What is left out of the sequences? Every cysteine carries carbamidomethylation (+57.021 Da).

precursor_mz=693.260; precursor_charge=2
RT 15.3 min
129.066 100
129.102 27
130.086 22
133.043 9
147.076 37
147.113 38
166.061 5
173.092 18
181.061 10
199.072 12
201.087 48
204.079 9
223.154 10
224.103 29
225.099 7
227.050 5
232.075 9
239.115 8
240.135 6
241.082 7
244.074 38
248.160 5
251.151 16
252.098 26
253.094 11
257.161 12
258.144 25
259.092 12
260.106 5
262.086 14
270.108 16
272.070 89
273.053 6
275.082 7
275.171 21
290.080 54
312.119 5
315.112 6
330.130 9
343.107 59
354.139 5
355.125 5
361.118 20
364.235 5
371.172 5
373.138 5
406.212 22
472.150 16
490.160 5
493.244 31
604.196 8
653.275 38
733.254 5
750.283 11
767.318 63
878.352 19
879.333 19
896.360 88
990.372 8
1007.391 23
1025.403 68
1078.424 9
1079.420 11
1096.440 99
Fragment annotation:
y1 +K: 147.113
y2 +Q: 275.171
y3 +M: 406.212
y4 +S: 493.244
y5 +C: 653.275
y6 +N: 767.318
y7 +E: 896.360
y8 +E: 1025.403
y9 +A: 1096.440
b2 +EC: 290.080
b3 +A: 361.118
b4 +E: 490.160
y1-H2O: 129.102
y1-NH3: 130.086
y2-H2O: 257.161
y2-NH3: 258.144
y7-H2O: 878.352
y7-NH3: 879.333
y8-H2O: 1007.391
y9-H2O: 1078.424
y9-NH3: 1079.420
b2-H2O: 272.070
b3-H2O: 343.107
b4-H2O: 472.150
a2: 262.086
AE-CO internal: 173.092
AE internal: 201.087
CA-CO internal: 204.079
CA internal: 232.075
EE-H2O internal: 241.082
EE internal: 259.092
MQ internal: 260.106
NC internal: 275.082
AEE-H2O internal: 312.119
AEE internal: 330.130
EEN-H2O internal: 355.125
EEN internal: 373.138
imm(C(cam)): 133.043
Sequences that fit:
- ECAEENCSMQK: high, 99%
Calculated mass: 1384.5057 Da; Share of listed intensity explained: 72%; Backbone bonds with an ion: 9 of 10; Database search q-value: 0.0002; Species: Dicentrarchus labrax; Precursor neutral mass: 1384.505 Da

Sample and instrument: The sample derives from Dicentrarchus labrax. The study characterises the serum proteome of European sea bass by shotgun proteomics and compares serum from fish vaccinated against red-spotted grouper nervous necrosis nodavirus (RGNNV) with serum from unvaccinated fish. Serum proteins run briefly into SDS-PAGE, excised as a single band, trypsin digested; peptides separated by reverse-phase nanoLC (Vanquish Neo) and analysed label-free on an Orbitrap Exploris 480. Proteins were subjected to digestion with trypsin. Spectra were acquired on Orbitrap Exploris 480.